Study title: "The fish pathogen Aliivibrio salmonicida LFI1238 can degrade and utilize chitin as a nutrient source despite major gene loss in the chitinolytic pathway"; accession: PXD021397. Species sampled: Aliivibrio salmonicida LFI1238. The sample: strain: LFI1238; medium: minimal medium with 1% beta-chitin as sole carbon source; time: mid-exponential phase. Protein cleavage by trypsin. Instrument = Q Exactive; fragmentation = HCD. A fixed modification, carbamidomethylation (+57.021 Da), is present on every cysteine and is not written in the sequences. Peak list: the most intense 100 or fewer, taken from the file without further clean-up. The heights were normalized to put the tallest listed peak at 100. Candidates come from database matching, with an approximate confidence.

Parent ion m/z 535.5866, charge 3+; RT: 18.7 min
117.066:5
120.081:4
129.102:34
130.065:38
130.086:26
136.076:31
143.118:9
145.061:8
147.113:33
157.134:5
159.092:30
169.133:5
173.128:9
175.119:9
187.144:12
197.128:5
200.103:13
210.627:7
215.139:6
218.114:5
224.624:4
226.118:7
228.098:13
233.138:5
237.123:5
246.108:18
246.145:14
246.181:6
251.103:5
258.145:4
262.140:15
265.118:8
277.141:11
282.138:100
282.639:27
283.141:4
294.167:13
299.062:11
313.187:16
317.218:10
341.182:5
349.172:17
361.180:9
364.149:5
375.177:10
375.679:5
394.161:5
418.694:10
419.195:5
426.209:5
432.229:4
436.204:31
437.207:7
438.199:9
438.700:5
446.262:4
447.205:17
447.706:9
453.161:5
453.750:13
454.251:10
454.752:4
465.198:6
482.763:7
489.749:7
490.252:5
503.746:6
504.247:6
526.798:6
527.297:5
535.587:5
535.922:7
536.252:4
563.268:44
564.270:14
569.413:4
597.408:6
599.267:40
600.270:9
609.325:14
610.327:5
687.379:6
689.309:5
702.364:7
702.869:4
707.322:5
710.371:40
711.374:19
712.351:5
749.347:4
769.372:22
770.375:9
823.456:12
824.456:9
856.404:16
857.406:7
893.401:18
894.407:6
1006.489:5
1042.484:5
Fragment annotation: 147.113 (y1+ +K), 262.140 (y2+ +D), 349.172 (y3+ +S), 436.204 (y4+ +S), 599.267 (y5+ +Y), 712.351 (y6+ +I), 769.372 (y7+ +G), 856.404 (y8+ +S), 1042.484 (y9+ +W), 294.167 (b2+ +HR), 224.624 (b4++ +GP), 563.268 (b5+ +D), 282.138 (b5++), 749.347 (b6+ +W), 375.177 (b6++), 418.694 (b7++ +S), 893.401 (b8+ +G), 447.205 (b8++), 1006.489 (b9+ +I), 503.746 (b9++), 129.102 (y1-H2O+), 130.086 (y1-NH3+), 277.141 (b2-NH3+), 438.199 (b8-H2O++), 535.587 (precursor+++), 251.103 (internal YS), 258.145 (internal SGI), 426.209 (internal RGPD), 453.161 (internal YSSD), 136.076 (imm(Y)), 159.092 (imm(W)), 282.639 (b5++ isotope), 283.141 (b5++ 2nd isotope), 375.679 (b6++ isotope), 419.195 (b7++ isotope), 437.207 (y4+ isotope), 438.700 (b8-H2O++ isotope), 447.706 (b8++ isotope), 504.247 (b9++ isotope), 535.922 (precursor+++ isotope), 536.252 (precursor+++ 2nd isotope), 564.270 (b5+ isotope), 600.270 (y5+ isotope), 770.375 (y7+ isotope), 857.406 (y8+ isotope), 894.407 (b8+ isotope)
Candidate: HRGPDWSGIYSSDK
How sure: secure
Modified residues: none; Chemical formula: C70H101N21O23; Explained intensity: 59%; Backbone bonds with an ion: 11 of 13; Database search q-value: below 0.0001; Source protein: asparagine synthase (glutamine-hydrolyzing) (asnB, B6EHL2); Species: Aliivibrio salmonicida; Order not fixed by the main ion series: H1-R2, G3-P4
Likely co-fragmented peptide: SGTLTYEAVK, 2+, precursor 534.78. Ions: 145.061 (b2+), 246.108 (b3+), 246.181 (y2+), 317.218 (y3+), 446.262 (y4+), 609.325 (y5+), 710.371 (y6+), 823.456 (y7+)